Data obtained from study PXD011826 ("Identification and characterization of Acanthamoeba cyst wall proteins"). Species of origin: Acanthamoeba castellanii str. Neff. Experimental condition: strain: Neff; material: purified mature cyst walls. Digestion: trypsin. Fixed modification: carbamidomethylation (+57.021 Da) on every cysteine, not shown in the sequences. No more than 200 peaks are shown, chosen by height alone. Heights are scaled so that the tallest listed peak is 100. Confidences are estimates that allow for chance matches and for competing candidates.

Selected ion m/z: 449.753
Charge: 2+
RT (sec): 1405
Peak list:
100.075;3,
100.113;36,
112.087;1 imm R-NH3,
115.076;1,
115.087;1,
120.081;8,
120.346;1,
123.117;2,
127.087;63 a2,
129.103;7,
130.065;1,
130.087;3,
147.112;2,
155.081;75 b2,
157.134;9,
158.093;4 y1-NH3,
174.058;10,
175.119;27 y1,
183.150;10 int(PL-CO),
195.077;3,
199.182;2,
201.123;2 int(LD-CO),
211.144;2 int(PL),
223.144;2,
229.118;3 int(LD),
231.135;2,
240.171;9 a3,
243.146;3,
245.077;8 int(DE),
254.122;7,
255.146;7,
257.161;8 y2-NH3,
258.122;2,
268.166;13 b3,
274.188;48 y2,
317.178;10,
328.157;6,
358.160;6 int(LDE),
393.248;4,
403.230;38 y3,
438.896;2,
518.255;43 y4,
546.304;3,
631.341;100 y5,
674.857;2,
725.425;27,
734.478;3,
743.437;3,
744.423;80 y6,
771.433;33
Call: GPLLDEVR 99%
Modifications: none; Formula: C39H67N11O13; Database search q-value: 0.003; Protein match: WH2 motif domain containing protein (ACA1_127630, L8GE17); Position in protein: 281-288